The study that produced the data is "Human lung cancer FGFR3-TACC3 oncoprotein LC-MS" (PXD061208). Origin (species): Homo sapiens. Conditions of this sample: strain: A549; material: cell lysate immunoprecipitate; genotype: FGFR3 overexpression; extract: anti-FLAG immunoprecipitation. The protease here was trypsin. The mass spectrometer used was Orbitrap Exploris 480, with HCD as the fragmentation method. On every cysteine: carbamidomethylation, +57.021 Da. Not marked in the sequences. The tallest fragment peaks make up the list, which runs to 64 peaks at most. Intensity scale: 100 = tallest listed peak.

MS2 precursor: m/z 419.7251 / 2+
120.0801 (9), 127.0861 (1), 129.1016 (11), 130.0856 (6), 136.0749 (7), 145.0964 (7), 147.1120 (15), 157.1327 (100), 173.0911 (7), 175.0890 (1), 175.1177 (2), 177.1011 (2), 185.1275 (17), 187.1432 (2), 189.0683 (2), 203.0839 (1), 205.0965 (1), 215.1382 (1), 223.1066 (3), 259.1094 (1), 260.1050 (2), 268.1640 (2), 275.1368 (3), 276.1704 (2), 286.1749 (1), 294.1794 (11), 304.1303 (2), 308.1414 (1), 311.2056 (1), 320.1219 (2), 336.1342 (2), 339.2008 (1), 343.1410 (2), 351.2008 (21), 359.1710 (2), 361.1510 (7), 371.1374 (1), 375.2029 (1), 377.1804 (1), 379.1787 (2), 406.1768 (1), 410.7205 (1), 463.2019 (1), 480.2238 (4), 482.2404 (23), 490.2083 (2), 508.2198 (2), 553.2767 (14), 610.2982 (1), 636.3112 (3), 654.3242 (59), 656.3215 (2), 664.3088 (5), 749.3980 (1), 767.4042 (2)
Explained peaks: 120.0801 (imm(F)) | 129.1016 (y1-H2O) | 130.0856 (y1-NH3) | 145.0964 (int(TA-CO)) | 147.1120 (y1) | 157.1327 (a2) | 173.0911 (int(TA)) | 175.0890 (int(AM-CO)) | 177.1011 (int(GF-CO)) | 185.1275 (b2) | 187.1432 (int(IT-CO)) | 189.0683 (int(MG)) | 203.0839 (int(AM)) | 205.0965 (int(GF)) | 215.1382 (int(IT)) | 260.1050 (int(AMG)) | 268.1640 (b3-H2O) | 276.1704 (y2-H2O) | 286.1749 (b3) | 294.1794 (y2) | 304.1303 (int(TAM)) | 336.1342 (int(MGF)) | 339.2008 (b4-H2O) | 351.2008 (y3) | 361.1510 (int(TAMG)) | 375.2029 (y7-H2O²⁺) | 410.7205 (prec-H2O²⁺) | 482.2404 (y4) | 553.2767 (y5) | 636.3112 (y6-H2O) | 654.3242 (y6) | 749.3980 (y7-H2O) | 767.4042 (y7)
Top hit: AITAMGFK [almost certain, 99%]
PTMs: none | Monoisotopic mass: 837.4419 Da | Bond coverage: 7 of 7 | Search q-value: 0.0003 | Observed mass: 837.436 Da | Stretches of unproven order: none